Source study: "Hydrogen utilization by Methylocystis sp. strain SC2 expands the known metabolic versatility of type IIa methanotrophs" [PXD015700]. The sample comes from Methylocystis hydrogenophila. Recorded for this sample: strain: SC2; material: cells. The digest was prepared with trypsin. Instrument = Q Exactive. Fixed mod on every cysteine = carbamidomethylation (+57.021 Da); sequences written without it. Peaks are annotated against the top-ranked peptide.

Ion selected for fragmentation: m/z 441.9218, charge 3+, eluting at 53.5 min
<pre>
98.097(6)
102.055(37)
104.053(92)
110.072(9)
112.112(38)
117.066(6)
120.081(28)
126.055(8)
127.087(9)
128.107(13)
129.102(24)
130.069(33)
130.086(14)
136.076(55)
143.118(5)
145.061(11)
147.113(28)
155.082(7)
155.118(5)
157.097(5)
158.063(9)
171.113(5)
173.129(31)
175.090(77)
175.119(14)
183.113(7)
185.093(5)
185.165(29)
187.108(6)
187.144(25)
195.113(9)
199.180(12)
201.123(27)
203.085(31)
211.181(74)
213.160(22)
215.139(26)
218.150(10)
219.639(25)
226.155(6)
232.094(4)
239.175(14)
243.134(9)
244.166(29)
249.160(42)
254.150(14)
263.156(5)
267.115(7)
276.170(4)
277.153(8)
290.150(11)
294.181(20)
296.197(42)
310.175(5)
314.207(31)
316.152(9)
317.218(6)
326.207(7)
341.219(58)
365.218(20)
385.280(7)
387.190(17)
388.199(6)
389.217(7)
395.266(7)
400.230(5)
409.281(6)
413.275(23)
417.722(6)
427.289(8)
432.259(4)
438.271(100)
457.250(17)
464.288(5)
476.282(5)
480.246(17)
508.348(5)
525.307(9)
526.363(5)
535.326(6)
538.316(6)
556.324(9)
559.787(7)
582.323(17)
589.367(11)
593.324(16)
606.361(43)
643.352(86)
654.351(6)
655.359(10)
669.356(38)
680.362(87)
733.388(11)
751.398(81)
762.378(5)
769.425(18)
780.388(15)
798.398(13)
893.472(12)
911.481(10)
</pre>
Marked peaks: 147.113 is y1 +K, 244.166 is y2 +P, 341.219 is y3 +P, 171.113 is y3++, 438.271 is y4 +P, 219.639 is y4++, 525.307 is y5 +S, 263.156 is y5++, 582.323 is y6 +G, 669.356 is y7 +S, 798.398 is y8 +E, 911.481 is y9 +L, 201.123 is b2 +VT, 314.207 is b3 +I, 413.275 is b4 +V, 526.363 is b5 +L, 129.102 is y1-H2O, 130.086 is y1-NH3, 226.155 is y2-H2O, 254.150 is y5-H2O++, 780.388 is y8-H2O, 893.472 is y9-H2O, 183.113 is b2-H2O, 296.197 is b3-H2O, 395.266 is b4-H2O, 508.348 is b5-H2O, 173.129 is a2, 385.280 is a4, 232.094 is int(SGS), 387.190 is int(LESG), 427.289 is int(TIVL), 102.055 is immonium E
Ranking:
1. VTIVLESGSPPPK	99%
Modifications: none | Monoisotopic mass: 1322.7446 Da | Precursor error: -0.8 ppm | Explained intensity: 34% | Bonds covered: 11 of 12 | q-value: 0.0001 | Neutral mass: 1322.744 Da | Residues the ladder does not order: V1-T2
Probable co-eluting peptide: MASLDAFK, 2+, precursor 441.72. Ions: 203.085 is b2, 294.181 is y2, 365.218 is y3, 480.246 is y4, 680.362 is y6, 751.398 is y7